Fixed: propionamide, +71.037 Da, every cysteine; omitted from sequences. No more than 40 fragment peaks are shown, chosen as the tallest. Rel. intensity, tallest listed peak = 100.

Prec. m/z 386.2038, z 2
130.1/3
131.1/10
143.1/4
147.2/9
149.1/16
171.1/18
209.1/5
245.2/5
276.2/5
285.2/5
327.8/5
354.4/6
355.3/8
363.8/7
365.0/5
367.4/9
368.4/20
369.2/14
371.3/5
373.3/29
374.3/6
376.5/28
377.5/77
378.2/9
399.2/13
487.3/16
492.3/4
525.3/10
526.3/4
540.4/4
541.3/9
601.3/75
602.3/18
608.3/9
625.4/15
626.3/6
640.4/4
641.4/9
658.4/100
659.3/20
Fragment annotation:
| m/z | ion |
|---|---|
| 147.2 | y1 |
| 276.2 | y2 |
| 373.3 | y3 |
| 487.3 | y4 |
| 601.3 | y5 |
| 658.4 | y6 |
| 171.1 | b2 |
| 285.2 | b3 |
| 399.2 | b4 |
| 625.4 | b6 |
| 130.1 | y1-NH3 |
| 355.3 | y3-H2O |
| 640.4 | y6-H2O |
| 641.4 | y6-NH3 |
| 608.3 | b6-NH3 |
| 143.1 | a2 |
| 371.3 | a4 |
| 377.5 | precursor-H2O^2 |
| 374.3 | y3 isotope |
| 602.3 | y5 isotope |
| 626.3 | b6 isotope |
| 659.3 | y6 isotope |
Likeliest peptide: LGNNPEK
Reliability: 99%
Not ruled out: none
Mods: none
Mass error: +1.0 ppm
Bonds covered: 6 of 6
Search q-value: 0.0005
Stretches of unproven order: none

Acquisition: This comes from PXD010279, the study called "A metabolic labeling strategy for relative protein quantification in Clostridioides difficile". This sample is of Clostridioides difficile 630 origin. Conditions of this sample: strain: 630Δerm; material: cells; extract: cytosolic protein fraction; medium: brain heart infusion (BHI) complex medium; time: late exponential phase; internal standard: 15N-labelled cells grown on 15N-CDCM. Proteolysis was carried out with trypsin. The measurements used LTQ Orbitrap Velos as the mass spectrometer and CID for fragmentation. Fragment tolerance: 0.5 m/z.